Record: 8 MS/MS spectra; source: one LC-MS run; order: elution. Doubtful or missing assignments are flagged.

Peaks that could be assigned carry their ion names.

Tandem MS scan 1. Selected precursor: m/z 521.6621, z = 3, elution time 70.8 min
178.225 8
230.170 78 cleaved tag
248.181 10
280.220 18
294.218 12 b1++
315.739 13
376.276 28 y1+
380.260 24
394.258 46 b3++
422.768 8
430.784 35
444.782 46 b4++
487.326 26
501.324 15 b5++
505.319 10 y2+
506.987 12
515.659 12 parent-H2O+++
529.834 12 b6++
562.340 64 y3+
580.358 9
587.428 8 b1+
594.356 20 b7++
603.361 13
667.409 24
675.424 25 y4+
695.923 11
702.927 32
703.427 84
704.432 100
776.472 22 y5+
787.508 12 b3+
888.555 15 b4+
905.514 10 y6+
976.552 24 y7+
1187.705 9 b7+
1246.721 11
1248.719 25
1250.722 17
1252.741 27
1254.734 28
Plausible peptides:
  (tmt)-K(tmt)AETIGEK(tmt) (99%)
Precursor error: -0.2 ppm
Species: Mus musculus

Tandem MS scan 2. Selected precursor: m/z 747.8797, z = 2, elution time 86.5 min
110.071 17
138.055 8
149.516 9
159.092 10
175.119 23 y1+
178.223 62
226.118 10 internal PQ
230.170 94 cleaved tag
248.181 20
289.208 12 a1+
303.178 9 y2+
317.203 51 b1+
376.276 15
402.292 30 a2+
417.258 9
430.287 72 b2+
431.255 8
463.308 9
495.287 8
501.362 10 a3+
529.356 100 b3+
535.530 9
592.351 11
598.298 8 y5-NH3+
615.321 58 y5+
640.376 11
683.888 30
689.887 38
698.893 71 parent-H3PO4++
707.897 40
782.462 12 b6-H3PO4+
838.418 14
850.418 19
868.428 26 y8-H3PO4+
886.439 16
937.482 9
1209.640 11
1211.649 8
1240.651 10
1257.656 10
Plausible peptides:
  (tmt)-SIVPSS(ph)PQSQR (80%)
  (tmt)-SIVPS(ph)SPQSQR (15%)
The doubt is over which residue is modified.
Species: Mus musculus

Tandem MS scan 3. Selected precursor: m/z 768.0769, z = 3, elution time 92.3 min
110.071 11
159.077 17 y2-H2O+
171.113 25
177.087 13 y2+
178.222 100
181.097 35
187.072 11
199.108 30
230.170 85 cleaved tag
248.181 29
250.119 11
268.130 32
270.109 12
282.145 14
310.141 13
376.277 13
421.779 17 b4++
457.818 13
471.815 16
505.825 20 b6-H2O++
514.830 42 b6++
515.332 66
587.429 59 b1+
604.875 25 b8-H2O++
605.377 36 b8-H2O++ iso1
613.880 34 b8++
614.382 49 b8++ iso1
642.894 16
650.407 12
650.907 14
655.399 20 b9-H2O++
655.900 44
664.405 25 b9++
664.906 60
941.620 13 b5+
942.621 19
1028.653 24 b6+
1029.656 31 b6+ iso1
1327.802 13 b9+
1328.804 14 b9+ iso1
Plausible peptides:
  (tmt)-K(tmt)PASVSPTTPTSPTEGEAS (90%)
Precursor error: -0.7 ppm
Species: Mus musculus

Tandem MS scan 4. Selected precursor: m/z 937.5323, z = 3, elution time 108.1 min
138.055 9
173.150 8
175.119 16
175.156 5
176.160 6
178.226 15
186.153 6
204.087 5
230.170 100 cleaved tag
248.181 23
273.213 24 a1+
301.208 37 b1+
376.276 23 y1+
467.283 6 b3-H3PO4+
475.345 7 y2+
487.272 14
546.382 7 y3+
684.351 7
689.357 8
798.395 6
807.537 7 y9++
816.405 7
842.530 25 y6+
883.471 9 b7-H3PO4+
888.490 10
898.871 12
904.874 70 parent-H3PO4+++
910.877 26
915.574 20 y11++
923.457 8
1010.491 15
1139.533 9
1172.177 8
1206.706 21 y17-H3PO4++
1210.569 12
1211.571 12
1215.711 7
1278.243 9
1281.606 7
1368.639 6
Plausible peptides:
  (tmt)-APS(ph)LTSDSEGK(tmt)K(tmt)PAQAVK(tmt) (65%)
  (tmt)-APSLT(ph)SDSEGK(tmt)K(tmt)PAQAVK(tmt) (10%)
  (tmt)-APSLTS(ph)DSEGK(tmt)K(tmt)PAQAVK(tmt) (10%)
The doubt is over which residue is modified.
Species: Mus musculus

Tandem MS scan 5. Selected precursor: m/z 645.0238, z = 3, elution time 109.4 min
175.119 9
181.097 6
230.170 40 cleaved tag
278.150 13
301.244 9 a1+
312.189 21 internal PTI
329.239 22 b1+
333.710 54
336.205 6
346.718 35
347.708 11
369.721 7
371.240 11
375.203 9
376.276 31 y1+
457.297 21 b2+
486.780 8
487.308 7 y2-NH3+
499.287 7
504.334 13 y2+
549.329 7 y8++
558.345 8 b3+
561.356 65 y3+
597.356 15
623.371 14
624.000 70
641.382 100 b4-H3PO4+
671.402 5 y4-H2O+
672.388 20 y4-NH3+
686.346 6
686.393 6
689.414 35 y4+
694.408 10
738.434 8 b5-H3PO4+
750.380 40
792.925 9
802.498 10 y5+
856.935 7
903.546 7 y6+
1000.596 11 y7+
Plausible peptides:
  (tmt)-VQTT(ph)PPPTIQGQK(tmt) (98%)
Precursor error: +0.4 ppm
Species: Mus musculus

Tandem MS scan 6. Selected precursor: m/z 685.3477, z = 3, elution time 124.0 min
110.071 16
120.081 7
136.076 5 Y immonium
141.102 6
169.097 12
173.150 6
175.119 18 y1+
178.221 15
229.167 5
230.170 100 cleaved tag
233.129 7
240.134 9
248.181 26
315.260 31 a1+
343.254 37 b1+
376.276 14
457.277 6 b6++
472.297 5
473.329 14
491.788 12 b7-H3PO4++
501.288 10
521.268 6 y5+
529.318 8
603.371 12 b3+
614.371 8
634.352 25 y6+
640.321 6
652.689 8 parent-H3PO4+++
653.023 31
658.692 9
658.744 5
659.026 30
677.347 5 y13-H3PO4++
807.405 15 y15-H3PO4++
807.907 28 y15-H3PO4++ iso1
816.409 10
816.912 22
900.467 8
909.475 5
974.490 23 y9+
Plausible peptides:
  (tmt)-IPYPGRS(ph)PQDLASTSR (90%)
Precursor error: +0.8 ppm
Species: Mus musculus

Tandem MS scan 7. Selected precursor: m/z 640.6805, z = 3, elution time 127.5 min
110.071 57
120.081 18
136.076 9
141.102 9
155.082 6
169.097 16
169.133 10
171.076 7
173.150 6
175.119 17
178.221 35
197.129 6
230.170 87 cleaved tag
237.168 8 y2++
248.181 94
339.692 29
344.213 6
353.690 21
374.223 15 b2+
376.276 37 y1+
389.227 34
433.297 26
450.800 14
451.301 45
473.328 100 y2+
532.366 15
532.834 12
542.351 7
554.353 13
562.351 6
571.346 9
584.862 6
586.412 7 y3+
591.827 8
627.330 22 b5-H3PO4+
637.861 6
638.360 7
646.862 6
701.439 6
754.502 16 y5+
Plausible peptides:
  (tmt)-GSPSS(ph)PVGSTPAIPK(tmt) (65%)
  (tmt)-GSPS(ph)SPVGSTPAIPK(tmt) (15%)
  (tmt)-GSPSSPVGST(ph)PAIPK(tmt) (5%)
The doubt is over which residue is modified.

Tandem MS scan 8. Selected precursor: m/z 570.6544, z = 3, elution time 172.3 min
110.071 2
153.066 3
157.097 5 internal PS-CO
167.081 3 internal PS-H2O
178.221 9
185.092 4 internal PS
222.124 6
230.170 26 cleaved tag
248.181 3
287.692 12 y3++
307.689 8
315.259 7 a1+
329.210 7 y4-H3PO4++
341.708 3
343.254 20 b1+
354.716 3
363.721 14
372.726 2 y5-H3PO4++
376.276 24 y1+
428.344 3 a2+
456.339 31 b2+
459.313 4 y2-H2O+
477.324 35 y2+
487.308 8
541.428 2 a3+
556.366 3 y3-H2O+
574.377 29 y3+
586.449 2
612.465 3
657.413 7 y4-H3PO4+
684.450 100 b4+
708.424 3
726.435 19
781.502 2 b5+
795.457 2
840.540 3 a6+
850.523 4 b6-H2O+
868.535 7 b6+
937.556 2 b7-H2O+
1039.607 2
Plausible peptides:
  (tmt)-LLLDPSST(ph)PTK(tmt) (98%)
Precursor error: -0.3 ppm
Species: Mus musculus

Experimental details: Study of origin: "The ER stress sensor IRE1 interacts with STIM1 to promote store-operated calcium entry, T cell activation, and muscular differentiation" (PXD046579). Sample: Mus musculus. Phosphoproteomic comparison of IRE1 knockout mouse embryonic fibroblasts with knockout cells re-expressing HA-tagged IRE1, grown in 25 mM glucose medium. Biological replicates of both genotypes were TMT-labelled, pooled and analysed in a single multiplexed run after phosphopeptide enrichment. Lysis, trypsin digestion, TMT labelling, pooling, Fe-NTA phosphopeptide enrichment; nanoLC C18 180 min gradient on Orbitrap Fusion Lumos, DDA with HCD MS2 in Orbitrap. Sample conditions: strain: mouse embryonic fibroblasts; material: cells; medium: 25 mM glucose medium; extract: Fe-NTA phosphopeptide enrichment; mixed genotypes: IRE1 knockout and IRE1 knockout with IRE1-HA re-expression. The digesting enzyme was trypsin. The measurements used Orbitrap Fusion Lumos as the mass spectrometer and HCD for fragmentation.